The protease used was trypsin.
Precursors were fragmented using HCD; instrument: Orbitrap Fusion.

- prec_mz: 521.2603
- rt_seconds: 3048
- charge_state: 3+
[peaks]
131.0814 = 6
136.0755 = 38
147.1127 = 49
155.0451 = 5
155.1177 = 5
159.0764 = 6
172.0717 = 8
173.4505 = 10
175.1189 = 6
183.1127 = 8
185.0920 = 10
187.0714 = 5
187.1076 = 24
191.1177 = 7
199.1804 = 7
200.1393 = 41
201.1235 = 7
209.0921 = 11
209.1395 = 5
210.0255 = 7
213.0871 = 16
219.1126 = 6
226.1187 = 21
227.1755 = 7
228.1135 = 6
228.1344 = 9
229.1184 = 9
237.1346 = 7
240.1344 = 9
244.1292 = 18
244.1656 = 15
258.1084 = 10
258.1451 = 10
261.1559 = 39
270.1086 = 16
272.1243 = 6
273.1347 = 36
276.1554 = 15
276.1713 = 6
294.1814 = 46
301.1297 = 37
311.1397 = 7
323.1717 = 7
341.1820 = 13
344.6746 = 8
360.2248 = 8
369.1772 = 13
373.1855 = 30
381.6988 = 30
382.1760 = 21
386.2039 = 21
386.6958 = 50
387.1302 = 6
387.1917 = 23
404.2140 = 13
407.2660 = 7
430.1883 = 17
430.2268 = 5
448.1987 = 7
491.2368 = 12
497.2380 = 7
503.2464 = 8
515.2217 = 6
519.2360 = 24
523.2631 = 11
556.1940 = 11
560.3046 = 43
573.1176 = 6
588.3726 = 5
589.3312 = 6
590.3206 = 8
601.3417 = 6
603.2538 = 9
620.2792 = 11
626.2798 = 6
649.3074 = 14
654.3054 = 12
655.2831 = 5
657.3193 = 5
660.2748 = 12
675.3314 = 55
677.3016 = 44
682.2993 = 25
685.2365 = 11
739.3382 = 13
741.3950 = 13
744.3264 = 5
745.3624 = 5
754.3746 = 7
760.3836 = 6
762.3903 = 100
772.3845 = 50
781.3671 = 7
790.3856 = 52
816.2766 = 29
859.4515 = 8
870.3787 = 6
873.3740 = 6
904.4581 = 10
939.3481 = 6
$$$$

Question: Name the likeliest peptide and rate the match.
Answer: GNYREGLPDGVQEK, 99%

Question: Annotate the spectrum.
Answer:
mz,ion
147.1127,y_1
276.1554,y_2
404.2140,y_3
560.3046,y_5
675.3314,y_6
772.3845,y_7
386.6958,y_7^2
172.0717,b_2
491.2368,b_4
620.2792,b_5
677.3016,b_6
790.3856,b_7
258.1451,y_2-H2O
386.2039,y_3-H2O
387.1917,y_3-NH3
657.3193,y_6-H2O
754.3746,y_7-H2O
155.0451,b_2-NH3
603.2538,b_5-NH3
660.2748,b_6-NH3
649.3074,a_6
762.3903,a_7
270.1086,int(PDG)
272.1243,int(DGV)
369.1772,int(PDGV)
497.2380,int(PDGVQ)
626.2798,int(PDGVQE)
136.0755,Y immonium

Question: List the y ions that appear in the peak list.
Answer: y1, y2, y3, y5, y6 and y7.

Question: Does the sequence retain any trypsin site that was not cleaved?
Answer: Total missed: 1 (after R4).

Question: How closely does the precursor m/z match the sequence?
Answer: From the calculated m/z, 521.2584, an error of +3.7 ppm follows.

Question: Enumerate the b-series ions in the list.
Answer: b2, b4, b5, b6 and b7.